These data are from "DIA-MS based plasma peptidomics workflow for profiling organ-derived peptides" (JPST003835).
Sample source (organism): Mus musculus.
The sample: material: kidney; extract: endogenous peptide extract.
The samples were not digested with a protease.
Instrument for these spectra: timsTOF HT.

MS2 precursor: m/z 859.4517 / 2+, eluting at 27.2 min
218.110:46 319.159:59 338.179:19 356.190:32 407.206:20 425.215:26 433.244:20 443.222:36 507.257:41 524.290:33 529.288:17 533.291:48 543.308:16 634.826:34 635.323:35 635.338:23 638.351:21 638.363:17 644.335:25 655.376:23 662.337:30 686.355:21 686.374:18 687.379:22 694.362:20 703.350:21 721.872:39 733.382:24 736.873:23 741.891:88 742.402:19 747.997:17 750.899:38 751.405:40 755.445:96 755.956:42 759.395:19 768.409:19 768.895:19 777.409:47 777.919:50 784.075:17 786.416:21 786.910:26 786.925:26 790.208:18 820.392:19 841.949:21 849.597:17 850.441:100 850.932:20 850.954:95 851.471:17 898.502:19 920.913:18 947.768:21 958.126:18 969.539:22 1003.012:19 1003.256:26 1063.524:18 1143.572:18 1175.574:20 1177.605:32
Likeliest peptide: QVQSVIDKASETLTAQ
Certainty: almost certain, 99%
Modified residues: none
Elemental formula: C72H124N20O28
Precursor error: -0.3 ppm
Bonds covered: 10 of 15
Source protein: Apolipoprotein A-I (Apoa1, Q00623)
Protein positions: 249-264
Measured neutral mass: 1716.889 Da
Stretches of unproven order: Q1-Q3, V5-I6, D7-K8, T12-L13
Peak annotations: 218.110 y2, 319.159 y3, 338.179 b3-H2O, 356.190 b3, 425.215 b4-H2O, 443.222 b4, 524.290 b5-H2O, 533.291 y5, 634.826 b12-H2O++, 635.323 b12-NH3++, 638.351 y12++, 644.335 y6-H2O, 655.376 b6, 662.337 y6, 736.873 y14-H2O++, 741.891 b14-H2O++, 750.899 b14++, 751.405 b14++ isotope, 777.409 b15-H2O++, 777.919 b15-NH3++, 786.416 b15++, 786.910 y15-NH3++, 786.925 b15++ isotope, 820.392 y8, 850.441 parent-H2O++, 850.932 parent-NH3++, 898.502 b8, 969.539 b9, 1063.524 y10